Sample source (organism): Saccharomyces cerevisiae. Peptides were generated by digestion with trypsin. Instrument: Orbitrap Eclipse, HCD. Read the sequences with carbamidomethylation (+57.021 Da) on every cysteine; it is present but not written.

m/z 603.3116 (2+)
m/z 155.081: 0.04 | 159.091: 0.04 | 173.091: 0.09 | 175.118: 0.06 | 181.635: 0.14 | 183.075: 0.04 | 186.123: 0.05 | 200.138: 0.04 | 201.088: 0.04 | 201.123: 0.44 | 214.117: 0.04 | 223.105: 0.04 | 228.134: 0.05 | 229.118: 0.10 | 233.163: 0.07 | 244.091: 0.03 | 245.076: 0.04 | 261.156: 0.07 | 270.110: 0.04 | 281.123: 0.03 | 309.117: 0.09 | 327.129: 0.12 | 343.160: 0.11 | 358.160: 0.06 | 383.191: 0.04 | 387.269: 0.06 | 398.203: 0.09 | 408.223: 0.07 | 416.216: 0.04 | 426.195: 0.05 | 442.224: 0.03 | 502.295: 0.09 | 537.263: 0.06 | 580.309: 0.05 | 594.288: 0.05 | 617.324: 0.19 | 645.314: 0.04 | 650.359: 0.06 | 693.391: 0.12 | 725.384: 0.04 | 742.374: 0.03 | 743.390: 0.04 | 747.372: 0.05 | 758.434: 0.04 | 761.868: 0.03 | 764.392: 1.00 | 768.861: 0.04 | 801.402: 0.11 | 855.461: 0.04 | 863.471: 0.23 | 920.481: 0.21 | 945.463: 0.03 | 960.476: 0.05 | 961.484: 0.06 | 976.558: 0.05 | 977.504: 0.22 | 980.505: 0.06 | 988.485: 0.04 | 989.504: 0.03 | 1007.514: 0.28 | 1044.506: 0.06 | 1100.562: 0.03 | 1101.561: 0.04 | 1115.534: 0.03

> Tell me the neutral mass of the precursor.
(m/z − 1.00728) × 2 = 1204.609 Da.

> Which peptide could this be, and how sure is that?
* DINVNLEFNK | 0.99

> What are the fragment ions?
261.156 is y(2) | 408.223 is y(3) | 537.263 is y(4) | 650.359 is y(5) | 764.392 is y(6) | 863.471 is y(7) | 977.504 is y(8) | 229.118 is b(2) | 343.160 is b(3) | 442.224 is b(4) | 945.463 is b(8) | 747.372 is y(6)-NH3 | 960.476 is y(8)-NH3 | 201.123 is a(2) | 186.123 is internal NV-CO | 200.138 is internal IN-CO | 214.117 is internal NV | 228.134 is internal IN

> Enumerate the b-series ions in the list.
b2, b3, b4 and b8.

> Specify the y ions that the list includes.
y2, y3, y4, y5, y6, y7 and y8.

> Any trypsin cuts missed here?
Count: 0.

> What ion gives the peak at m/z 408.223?
For m/z 408.223, the assignment is y(3): the last 3 residues (FNK), charge 1+.